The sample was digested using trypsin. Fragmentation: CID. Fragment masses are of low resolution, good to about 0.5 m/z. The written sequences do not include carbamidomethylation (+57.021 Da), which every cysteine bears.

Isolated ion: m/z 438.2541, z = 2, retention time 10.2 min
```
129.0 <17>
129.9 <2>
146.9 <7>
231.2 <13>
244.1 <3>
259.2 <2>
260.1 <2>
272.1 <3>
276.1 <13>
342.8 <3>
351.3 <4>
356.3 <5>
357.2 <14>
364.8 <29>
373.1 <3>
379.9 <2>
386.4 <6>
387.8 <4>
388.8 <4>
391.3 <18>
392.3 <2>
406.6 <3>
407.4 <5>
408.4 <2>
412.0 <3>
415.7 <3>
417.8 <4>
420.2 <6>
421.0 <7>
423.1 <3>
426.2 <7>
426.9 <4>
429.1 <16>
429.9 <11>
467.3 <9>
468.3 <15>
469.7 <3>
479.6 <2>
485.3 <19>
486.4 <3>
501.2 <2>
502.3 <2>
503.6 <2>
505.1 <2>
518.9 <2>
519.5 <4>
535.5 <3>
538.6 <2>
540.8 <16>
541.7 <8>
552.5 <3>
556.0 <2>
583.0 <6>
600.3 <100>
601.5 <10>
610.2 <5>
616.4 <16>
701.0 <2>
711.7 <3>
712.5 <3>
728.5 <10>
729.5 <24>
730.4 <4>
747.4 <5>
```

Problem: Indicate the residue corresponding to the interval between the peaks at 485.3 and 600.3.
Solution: The observed gap, 115.0, agrees with the residue mass of aspartate (D), 115.0.

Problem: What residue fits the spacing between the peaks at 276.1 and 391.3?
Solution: Measured gap 115.2 versus residue mass 115.0: a match to aspartate (D).

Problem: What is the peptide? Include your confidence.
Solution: FQDKPLK - 99%

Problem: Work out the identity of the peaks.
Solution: 357.2 = y3; 485.3 = y4; 600.3 = y5; 728.5 = y6; 364.8 = y6^2; 276.1 = b2; 391.3 = b3; 616.4 = b5; 729.5 = b6; 129.0 = y1-H2O; 468.3 = y4-NH3; 259.2 = b2-NH3; 373.1 = b3-H2O; 501.2 = b4-H2O; 502.3 = b4-NH3; 429.1 = p-H2O^2; 392.3 = b3 isotope; 486.4 = y4 isotope; 730.4 = b6 isotope

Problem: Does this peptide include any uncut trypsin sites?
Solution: It has none.

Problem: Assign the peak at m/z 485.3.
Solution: mz=485.3; ion=y4; description=the last 4 residues (KPLK), charge 1+

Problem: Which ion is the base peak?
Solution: Peak m/z 600.3 -> y5: the last 5 residues (DKPLK), charge 1+.